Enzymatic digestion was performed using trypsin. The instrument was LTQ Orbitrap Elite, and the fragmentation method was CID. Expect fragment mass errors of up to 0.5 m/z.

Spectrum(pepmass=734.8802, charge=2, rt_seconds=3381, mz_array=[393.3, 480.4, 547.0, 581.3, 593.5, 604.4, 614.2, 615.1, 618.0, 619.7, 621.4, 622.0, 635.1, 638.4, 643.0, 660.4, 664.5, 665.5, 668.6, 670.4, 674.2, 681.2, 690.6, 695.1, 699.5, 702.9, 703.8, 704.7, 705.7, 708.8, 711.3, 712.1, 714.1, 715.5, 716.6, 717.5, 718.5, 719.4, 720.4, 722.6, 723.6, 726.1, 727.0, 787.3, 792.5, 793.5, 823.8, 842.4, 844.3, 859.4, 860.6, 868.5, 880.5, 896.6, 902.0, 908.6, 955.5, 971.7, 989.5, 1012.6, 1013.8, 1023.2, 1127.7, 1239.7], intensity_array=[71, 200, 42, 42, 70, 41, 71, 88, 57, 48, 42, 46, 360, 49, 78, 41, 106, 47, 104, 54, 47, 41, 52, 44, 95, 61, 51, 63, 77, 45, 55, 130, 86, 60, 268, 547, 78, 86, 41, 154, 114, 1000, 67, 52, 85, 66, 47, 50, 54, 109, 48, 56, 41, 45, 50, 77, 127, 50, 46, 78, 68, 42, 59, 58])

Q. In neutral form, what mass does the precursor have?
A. The calculation (m/z − 1.00728) × 2 returns 1467.746 Da.

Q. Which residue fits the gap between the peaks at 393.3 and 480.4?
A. Observed difference: 87.1. Matching residue: serine (S). Residue mass: 87.0.

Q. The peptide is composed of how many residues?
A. Its length is 13 residues.

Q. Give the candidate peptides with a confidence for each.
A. QTLNGYQALSFAR [confident]

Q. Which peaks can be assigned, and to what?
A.
| m/z | ion |
|---|---|
| 393.3 | y3 |
| 480.4 | y4 |
| 593.5 | y5 |
| 664.5 | y6 |
| 792.5 | y7 |
| 955.5 | y8 |
| 1012.6 | y9 |
| 1239.7 | y11 |
| 660.4 | b6-NH3 |
| 859.4 | b8-NH3 |
| 971.7 | b9-H2O |
| 726.1 | precursor-H2O^2 |
| 665.5 | y6 iso1 |
| 860.6 | b8-NH3 iso1 |

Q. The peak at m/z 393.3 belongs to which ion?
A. The ion observed at m/z 393.3 is y3. It represents the last 3 residues (FAR), charge 1+.

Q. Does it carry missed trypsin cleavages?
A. It has none.

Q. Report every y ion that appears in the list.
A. y3, y4, y5, y6, y7, y8, y9 and y11.